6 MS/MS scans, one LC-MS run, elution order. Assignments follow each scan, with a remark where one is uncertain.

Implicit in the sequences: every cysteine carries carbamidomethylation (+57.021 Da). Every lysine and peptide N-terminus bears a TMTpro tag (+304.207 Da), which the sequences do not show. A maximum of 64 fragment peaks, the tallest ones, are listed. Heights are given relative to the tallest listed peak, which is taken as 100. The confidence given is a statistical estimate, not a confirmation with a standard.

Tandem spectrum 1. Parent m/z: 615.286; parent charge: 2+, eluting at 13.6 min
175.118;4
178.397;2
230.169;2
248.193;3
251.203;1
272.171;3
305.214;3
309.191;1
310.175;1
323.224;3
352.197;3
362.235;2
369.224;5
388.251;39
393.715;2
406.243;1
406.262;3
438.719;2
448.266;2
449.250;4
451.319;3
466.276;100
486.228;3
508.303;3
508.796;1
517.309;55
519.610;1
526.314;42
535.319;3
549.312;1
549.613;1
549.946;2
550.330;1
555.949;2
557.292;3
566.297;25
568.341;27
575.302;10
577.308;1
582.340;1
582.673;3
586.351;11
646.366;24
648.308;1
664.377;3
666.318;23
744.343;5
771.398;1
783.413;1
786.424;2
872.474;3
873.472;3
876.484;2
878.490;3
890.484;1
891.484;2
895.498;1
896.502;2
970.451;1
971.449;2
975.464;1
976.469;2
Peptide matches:
* T(ph)PT(ph)PPPR (firm)
Species: Homo sapiens
Peaks accounted for:
175.118;4 [y1+]
178.397;2 [?]
230.169;2 [?]
248.193;3 [?]
251.203;1 [?]
272.171;3 [y2+]
305.214;3 [tag ion]
309.191;1 [?]
310.175;1 [?]
323.224;3 [?]
352.197;3 [y3-NH3+]
362.235;2 [?]
369.224;5 [y3+]
388.251;39 [?]
393.715;2 [?]
406.243;1 [?]
406.262;3 [?]
438.719;2 [?]
448.266;2 [y4-H2O+]
449.250;4 [y4-NH3+]
451.319;3 [?]
466.276;100 [y4+]
486.228;3 [b1+]
508.303;3 [?]
508.796;1 [?]
517.309;55 [?]
519.610;1 [?]
526.314;42 [?]
535.319;3 [?]
549.312;1 [y5-H3PO4+]
549.613;1 [?]
549.946;2 [?]
550.330;1 [?]
555.949;2 [?]
557.292;3 [?]
566.297;25 [prec-H3PO4++]
568.341;27 [?]
575.302;10 [?]
577.308;1 [?]
582.340;1 [?]
582.673;3 [?]
586.351;11 [?]
646.366;24 [y6-H3PO4+]
648.308;1 [?]
664.377;3 [?]
666.318;23 [b3-H3PO4+]
744.343;5 [y6+]
771.398;1 [?]
783.413;1 [?]
786.424;2 [?]
872.474;3 [?]
873.472;3 [?]
876.484;2 [?]
878.490;3 [?]
890.484;1 [?]
891.484;2 [?]
895.498;1 [?]
896.502;2 [?]
970.451;1 [?]
971.449;2 [?]
975.464;1 [?]
976.469;2 [?]

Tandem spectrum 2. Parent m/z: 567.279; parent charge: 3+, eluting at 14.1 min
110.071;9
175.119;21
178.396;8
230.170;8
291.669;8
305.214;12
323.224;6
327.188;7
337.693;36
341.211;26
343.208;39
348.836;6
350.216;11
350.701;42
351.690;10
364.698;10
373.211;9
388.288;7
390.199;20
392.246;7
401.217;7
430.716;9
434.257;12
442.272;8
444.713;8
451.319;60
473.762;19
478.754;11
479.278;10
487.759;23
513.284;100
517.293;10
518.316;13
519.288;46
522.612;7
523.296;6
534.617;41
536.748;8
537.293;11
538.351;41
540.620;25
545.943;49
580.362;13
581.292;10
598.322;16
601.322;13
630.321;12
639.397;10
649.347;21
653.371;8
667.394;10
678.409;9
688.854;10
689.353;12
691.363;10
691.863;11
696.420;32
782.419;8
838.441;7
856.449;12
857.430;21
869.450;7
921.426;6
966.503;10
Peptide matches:
* SSTS(ph)PCGTSK (fair)
* SST(ph)SPCGTSK (speculative)
The fragments leave the site open.
Species: Homo sapiens
Peaks accounted for for the leading candidate:
110.071;9 [?]
175.119;21 [?]
178.396;8 [?]
230.170;8 [?]
291.669;8 [?]
305.214;12 [tag ion]
323.224;6 [?]
327.188;7 [?]
337.693;36 [?]
341.211;26 [?]
343.208;39 [?]
348.836;6 [?]
350.216;11 [?]
350.701;42 [?]
351.690;10 [?]
364.698;10 [?]
373.211;9 [?]
388.288;7 [?]
390.199;20 [?]
392.246;7 [b1+]
401.217;7 [?]
430.716;9 [?]
434.257;12 [?]
442.272;8 [?]
444.713;8 [?]
451.319;60 [y1+]
473.762;19 [?]
478.754;11 [?]
479.278;10 [b2+]
487.759;23 [?]
513.284;100 [?]
517.293;10 [?]
518.316;13 [?]
519.288;46 [?]
522.612;7 [?]
523.296;6 [?]
534.617;41 [prec-H3PO4+++]
536.748;8 [?]
537.293;11 [?]
538.351;41 [y2+]
540.620;25 [?]
545.943;49 [?]
580.362;13 [?]
581.292;10 [?]
598.322;16 [?]
601.322;13 [?]
630.321;12 [?]
639.397;10 [y3+]
649.347;21 [b4-H3PO4+]
653.371;8 [?]
667.394;10 [?]
678.409;9 [y4-H2O+]
688.854;10 [?]
689.353;12 [?]
691.363;10 [?]
691.863;11 [?]
696.420;32 [y4+]
782.419;8 [?]
838.441;7 [y5-H2O+]
856.449;12 [y5+]
857.430;21 [?]
869.450;7 [?]
921.426;6 [?]
966.503;10 [?]

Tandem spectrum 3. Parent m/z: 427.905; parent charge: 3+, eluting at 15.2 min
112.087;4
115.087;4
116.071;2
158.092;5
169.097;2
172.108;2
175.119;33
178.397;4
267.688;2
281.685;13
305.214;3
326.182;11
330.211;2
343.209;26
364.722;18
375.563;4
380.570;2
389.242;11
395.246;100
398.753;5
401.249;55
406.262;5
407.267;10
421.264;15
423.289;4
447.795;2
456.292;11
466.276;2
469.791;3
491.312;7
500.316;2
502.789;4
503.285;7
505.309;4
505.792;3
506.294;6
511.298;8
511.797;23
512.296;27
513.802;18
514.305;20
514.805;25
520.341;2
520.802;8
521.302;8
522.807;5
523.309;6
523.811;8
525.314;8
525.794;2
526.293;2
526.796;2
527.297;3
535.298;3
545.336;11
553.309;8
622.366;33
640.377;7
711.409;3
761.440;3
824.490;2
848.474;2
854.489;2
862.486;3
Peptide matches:
* TRPS(ph)LPAR (firm)
Species: Homo sapiens
Peaks accounted for:
112.087;4 [imm(R-NH3)]
115.087;4 [?]
116.071;2 [?]
158.092;5 [y1-NH3+]
169.097;2 [internal PA]
172.108;2 [y3++]
175.119;33 [y1+]
178.397;4 [?]
267.688;2 [?]
281.685;13 [b2++]
305.214;3 [tag ion]
326.182;11 [y3-NH3+]
330.211;2 [b3++]
343.209;26 [y3+]
364.722;18 [b4-H3PO4++]
375.563;4 [?]
380.570;2 [?]
389.242;11 [?]
395.246;100 [prec-H3PO4+++]
398.753;5 [?]
401.249;55 [?]
406.262;5 [b1+]
407.267;10 [?]
421.264;15 [b5-H3PO4++]
423.289;4 [?]
447.795;2 [?]
456.292;11 [y4+]
466.276;2 [?]
469.791;3 [b6-H3PO4++]
491.312;7 [?]
500.316;2 [?]
502.789;4 [?]
503.285;7 [?]
505.309;4 [b7-H3PO4++]
505.792;3 [?]
506.294;6 [?]
511.298;8 [?]
511.797;23 [?]
512.296;27 [?]
513.802;18 [?]
514.305;20 [?]
514.805;25 [?]
520.341;2 [?]
520.802;8 [?]
521.302;8 [?]
522.807;5 [?]
523.309;6 [?]
523.811;8 [?]
525.314;8 [y5-H3PO4+]
525.794;2 [?]
526.293;2 [?]
526.796;2 [?]
527.297;3 [?]
535.298;3 [?]
545.336;11 [b2-NH3+]
553.309;8 [?]
622.366;33 [y6-H3PO4+]
640.377;7 [?]
711.409;3 [?]
761.440;3 [?]
824.490;2 [?]
848.474;2 [?]
854.489;2 [?]
862.486;3 [?]

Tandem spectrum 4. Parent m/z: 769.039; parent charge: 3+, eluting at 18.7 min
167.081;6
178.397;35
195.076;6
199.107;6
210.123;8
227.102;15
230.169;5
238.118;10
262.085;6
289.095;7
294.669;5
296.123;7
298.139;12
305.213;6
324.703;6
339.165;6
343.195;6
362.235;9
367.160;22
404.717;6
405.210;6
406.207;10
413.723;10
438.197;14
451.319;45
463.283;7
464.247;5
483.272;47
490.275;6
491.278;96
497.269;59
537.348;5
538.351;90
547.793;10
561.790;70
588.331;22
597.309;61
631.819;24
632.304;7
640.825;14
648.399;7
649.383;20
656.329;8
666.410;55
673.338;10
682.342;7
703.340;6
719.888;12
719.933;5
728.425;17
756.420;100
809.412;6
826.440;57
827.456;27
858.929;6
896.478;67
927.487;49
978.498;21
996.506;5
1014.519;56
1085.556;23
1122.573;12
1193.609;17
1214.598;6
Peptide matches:
* GEPPAAS(ph)PEASTCQSK (firm)
Species: Homo sapiens
Peaks accounted for:
167.081;6 [?]
178.397;35 [?]
195.076;6 [?]
199.107;6 [internal EP-CO]
210.123;8 [?]
227.102;15 [internal EP]
230.169;5 [?]
238.118;10 [?]
262.085;6 [internal TC]
289.095;7 [internal CQ]
294.669;5 [?]
296.123;7 [?]
298.139;12 [internal PEA]
305.213;6 [tag ion]
324.703;6 [y3-H2O++]
339.165;6 [?]
343.195;6 [?]
362.235;9 [b1+]
367.160;22 [?]
404.717;6 [y4-H2O++]
405.210;6 [y4-NH3++]
406.207;10 [?]
413.723;10 [y4++]
438.197;14 [?]
451.319;45 [y1+]
463.283;7 [a2+]
464.247;5 [y5++]
483.272;47 [?]
490.275;6 [?]
491.278;96 [b2+]
497.269;59 [?]
537.348;5 [?]
538.351;90 [y2+]
547.793;10 [?]
561.790;70 [?]
588.331;22 [b3+]
597.309;61 [?]
631.819;24 [?]
632.304;7 [?]
640.825;14 [?]
648.399;7 [y3-H2O+]
649.383;20 [y3-NH3+]
656.329;8 [y9++]
666.410;55 [y3+]
673.338;10 [?]
682.342;7 [?]
703.340;6 [?]
719.888;12 [?]
719.933;5 [?]
728.425;17 [a5+]
756.420;100 [b5+]
809.412;6 [y4-NH3+]
826.440;57 [y4+]
827.456;27 [b6+]
858.929;6 [y14-H3PO4++]
896.478;67 [b7-H3PO4+]
927.487;49 [y5+]
978.498;21 [?]
996.506;5 [y6-H2O+]
1014.519;56 [y6+]
1085.556;23 [y7+]
1122.573;12 [b9-H3PO4+]
1193.609;17 [b10-H3PO4+]
1214.598;6 [y8+]

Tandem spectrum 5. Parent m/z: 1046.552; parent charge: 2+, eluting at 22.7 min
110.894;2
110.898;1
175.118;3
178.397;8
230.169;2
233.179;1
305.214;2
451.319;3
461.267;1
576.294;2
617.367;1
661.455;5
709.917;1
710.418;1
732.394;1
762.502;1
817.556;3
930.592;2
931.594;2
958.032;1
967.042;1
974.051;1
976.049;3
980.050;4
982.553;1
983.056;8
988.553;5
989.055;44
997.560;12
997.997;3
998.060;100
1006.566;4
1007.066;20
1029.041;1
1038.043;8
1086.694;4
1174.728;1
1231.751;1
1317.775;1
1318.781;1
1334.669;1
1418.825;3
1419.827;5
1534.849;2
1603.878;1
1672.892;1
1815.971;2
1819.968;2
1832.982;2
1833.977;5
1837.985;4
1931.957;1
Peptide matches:
* RSS(ph)DTSGSPATPLK (speculative)
* RSSDTSGS(ph)PATPLK (speculative)
* RS(ph)SDTSGSPATPLK (speculative)
* RSSDTS(ph)GSPATPLK (speculative)
The fragments leave the site open.
Species: Homo sapiens
Peaks accounted for for the leading candidate:
110.894;2 [?]
110.898;1 [?]
175.118;3 [?]
178.397;8 [?]
230.169;2 [?]
233.179;1 [?]
305.214;2 [tag ion]
451.319;3 [y1+]
461.267;1 [?]
576.294;2 [?]
617.367;1 [b3-H3PO4+]
661.455;5 [y3+]
709.917;1 [?]
710.418;1 [?]
732.394;1 [b4-H3PO4+]
762.502;1 [y4+]
817.556;3 [?]
930.592;2 [y6+]
931.594;2 [y6+ isotope]
958.032;1 [?]
967.042;1 [?]
974.051;1 [?]
976.049;3 [?]
980.050;4 [?]
982.553;1 [?]
983.056;8 [?]
988.553;5 [?]
989.055;44 [?]
997.560;12 [prec-H3PO4++]
997.997;3 [?]
998.060;100 [?]
1006.566;4 [?]
1007.066;20 [?]
1029.041;1 [?]
1038.043;8 [prec-NH3++]
1086.694;4 [?]
1174.728;1 [?]
1231.751;1 [?]
1317.775;1 [?]
1318.781;1 [?]
1334.669;1 [?]
1418.825;3 [?]
1419.827;5 [?]
1534.849;2 [?]
1603.878;1 [?]
1672.892;1 [?]
1815.971;2 [?]
1819.968;2 [?]
1832.982;2 [?]
1833.977;5 [?]
1837.985;4 [?]
1931.957;1 [?]

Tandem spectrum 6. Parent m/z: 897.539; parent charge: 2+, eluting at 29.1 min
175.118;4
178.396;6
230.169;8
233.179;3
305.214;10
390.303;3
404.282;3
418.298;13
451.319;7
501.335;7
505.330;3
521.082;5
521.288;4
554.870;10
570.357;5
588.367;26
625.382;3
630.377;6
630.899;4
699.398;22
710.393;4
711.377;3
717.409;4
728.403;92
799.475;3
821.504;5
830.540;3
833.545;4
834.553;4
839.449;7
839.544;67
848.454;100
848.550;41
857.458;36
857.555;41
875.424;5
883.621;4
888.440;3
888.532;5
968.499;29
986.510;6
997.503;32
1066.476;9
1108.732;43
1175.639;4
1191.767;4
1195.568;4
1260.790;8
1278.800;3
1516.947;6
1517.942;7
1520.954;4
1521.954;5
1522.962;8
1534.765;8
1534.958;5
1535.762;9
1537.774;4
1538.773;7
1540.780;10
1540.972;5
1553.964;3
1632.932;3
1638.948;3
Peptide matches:
* LST(ph)PQKK (firm)
Peaks accounted for:
175.118;4 [?]
178.396;6 [?]
230.169;8 [?]
233.179;3 [?]
305.214;10 [tag ion]
390.303;3 [a1+]
404.282;3 [?]
418.298;13 [b1+]
451.319;7 [y1+]
501.335;7 [?]
505.330;3 [b2+]
521.082;5 [?]
521.288;4 [?]
554.870;10 [y4++]
570.357;5 [?]
588.367;26 [b3-H3PO4+]
625.382;3 [?]
630.377;6 [?]
630.899;4 [?]
699.398;22 [?]
710.393;4 [?]
711.377;3 [?]
717.409;4 [?]
728.403;92 [?]
799.475;3 [?]
821.504;5 [?]
830.540;3 [?]
833.545;4 [?]
834.553;4 [?]
839.449;7 [?]
839.544;67 [?]
848.454;100 [?]
848.550;41 [prec-H3PO4++]
857.458;36 [?]
857.555;41 [?]
875.424;5 [?]
883.621;4 [y2+]
888.440;3 [?]
888.532;5 [prec-H2O++]
968.499;29 [?]
986.510;6 [?]
997.503;32 [?]
1066.476;9 [?]
1108.732;43 [y4+]
1175.639;4 [?]
1191.767;4 [y5-H3PO4+]
1195.568;4 [?]
1260.790;8 [?]
1278.800;3 [y6-H3PO4+]
1516.947;6 [?]
1517.942;7 [?]
1520.954;4 [?]
1521.954;5 [?]
1522.962;8 [?]
1534.765;8 [?]
1534.958;5 [?]
1535.762;9 [?]
1537.774;4 [?]
1538.773;7 [?]
1540.780;10 [?]
1540.972;5 [?]
1553.964;3 [?]
1632.932;3 [?]
1638.948;3 [?]

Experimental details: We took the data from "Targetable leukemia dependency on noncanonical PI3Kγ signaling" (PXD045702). Species sampled: Homo sapiens. The study examines the dependency of acute leukemia cells on noncanonical PI3Kγ signaling, including PAK1 as a substrate, and the effects of the PI3Kγ inhibitor eganelisib. These runs are two injections of one TMTpro-18plex multiplexed phosphopeptide-enriched sample, so the conditions are mixed within each run. Sample conditions: extract: phosphopeptide enrichment (Fe-NTA). Digestion: trypsin. Mass spectrometer Orbitrap Fusion Lumos, fragmentation HCD.